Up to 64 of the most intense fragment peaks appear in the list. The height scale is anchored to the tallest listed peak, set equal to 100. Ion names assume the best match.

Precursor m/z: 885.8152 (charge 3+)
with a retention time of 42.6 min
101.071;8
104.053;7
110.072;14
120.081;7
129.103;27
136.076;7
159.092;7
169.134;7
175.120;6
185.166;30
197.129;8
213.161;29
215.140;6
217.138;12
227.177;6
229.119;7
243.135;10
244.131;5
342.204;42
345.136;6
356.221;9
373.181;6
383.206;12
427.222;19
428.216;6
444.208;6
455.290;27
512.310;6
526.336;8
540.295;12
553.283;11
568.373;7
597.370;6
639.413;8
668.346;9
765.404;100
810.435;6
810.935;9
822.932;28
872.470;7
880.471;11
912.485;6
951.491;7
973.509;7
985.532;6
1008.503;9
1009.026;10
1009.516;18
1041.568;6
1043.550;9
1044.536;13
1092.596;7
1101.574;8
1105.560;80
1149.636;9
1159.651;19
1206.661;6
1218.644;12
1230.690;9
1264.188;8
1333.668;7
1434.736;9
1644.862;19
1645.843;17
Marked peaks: y1 +R (175.120), y6 (668.346), y7 +P (765.404), y7(2+) (383.206), y8 +W (951.491), y9 +G (1008.503), y10 +P (1105.560), y10(2+) (553.283), y11 +L (1218.644), y12 +D (1333.668), y15 +PLT (1644.862), y15(2+) (822.932), y16(2+) +V (872.470), y19(2+) +ASD (1009.026), y20(2+) +A (1044.536), b2 +LV (213.161), b3 +E (342.204), b4 +L (455.290), b5 +L (568.373), b6 +A (639.413), a2 (185.166), int(VP-28) (169.134), int(VP) (197.129), int(LT) (215.140), int(LL) (227.177), int(VE) (229.119), int(EL) (243.135), int(ELL) (356.221), int(PLTD) (427.222), immonium H (110.072), immonium W (159.092)
Candidate: LVELLAASDVPLTDLPGWPPSHATR
Confidence in the match: very strong
Could also be: -
Chemical formula: C121H191N31O36
Monoisotopic mass: 2654.4068 Da
Intensity explained: 66%
Protein match: Phosphomannomutase (DVU_0685, Q72E93)
Position in protein: 344-368
Taxon: Nitratidesulfovibrio vulgaris

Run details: Species listed for the study: Nitratidesulfovibrio vulgaris str. Hildenborough and Methanococcus maripaludis S2. Experimental condition: material: whole cells; medium: CCMA medium, anaerobic, 37 °C; time: stationary phase. The protease here was trypsin. Setup: Orbitrap Exploris 480, HCD.